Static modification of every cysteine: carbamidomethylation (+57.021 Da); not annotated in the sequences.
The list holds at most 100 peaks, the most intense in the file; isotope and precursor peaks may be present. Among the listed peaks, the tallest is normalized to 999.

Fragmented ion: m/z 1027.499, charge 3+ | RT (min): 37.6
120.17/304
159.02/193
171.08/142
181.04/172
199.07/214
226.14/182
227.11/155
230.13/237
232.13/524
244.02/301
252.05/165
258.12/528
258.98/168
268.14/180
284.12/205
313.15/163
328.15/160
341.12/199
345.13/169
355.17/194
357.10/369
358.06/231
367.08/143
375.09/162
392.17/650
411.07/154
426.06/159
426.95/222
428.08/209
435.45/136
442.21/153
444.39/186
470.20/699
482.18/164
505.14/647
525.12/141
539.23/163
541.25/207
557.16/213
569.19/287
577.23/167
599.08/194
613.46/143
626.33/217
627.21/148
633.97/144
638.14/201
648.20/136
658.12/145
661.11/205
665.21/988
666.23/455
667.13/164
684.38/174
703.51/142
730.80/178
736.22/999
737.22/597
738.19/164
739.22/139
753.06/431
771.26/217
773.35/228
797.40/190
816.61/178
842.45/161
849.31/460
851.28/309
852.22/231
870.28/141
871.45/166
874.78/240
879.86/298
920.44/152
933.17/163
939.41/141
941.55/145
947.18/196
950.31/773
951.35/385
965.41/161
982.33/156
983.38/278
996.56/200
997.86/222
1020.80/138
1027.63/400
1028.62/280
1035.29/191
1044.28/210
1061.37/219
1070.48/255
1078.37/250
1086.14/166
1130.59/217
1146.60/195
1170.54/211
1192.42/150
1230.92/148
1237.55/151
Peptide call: WAVLVDSVLSPTAASEFDNQTLACLCGR (confidence 0.98)
Mods: only the fixed ones
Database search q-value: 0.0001
Source protein: GH01794p (Rcd5, Q9VZJ3)
Observed mass: 3079.475 Da
Assignments:
120.17,immonium F
159.02,immonium W
232.13,y2
258.12,b2
357.10,b3
375.09,y3-NH3
392.17,y3
442.21,a4
470.20,b4
505.14,y4
541.25,a5
569.19,b5
648.20,y5-NH3
665.21,y5
666.23,y5 isotope
684.38,b6
736.22,y6
737.22,y6 isotope
771.26,b7
849.31,y7
870.28,b8
871.45,y15^2+
950.31,y8
951.35,y8 isotope
965.41,b9-H2O
983.38,b9
1061.37,y9-NH3
1070.48,b10
1078.37,y9
1192.42,y10

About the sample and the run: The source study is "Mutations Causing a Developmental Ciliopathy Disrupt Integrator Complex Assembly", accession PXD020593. The study's record names Drosophila melanogaster and Homo sapiens. Experimental condition: strain: S2. Peptides were generated by digestion with trypsin. Acquisition instrument: Orbitrap Fusion. Fragment tolerance: 0.5 m/z.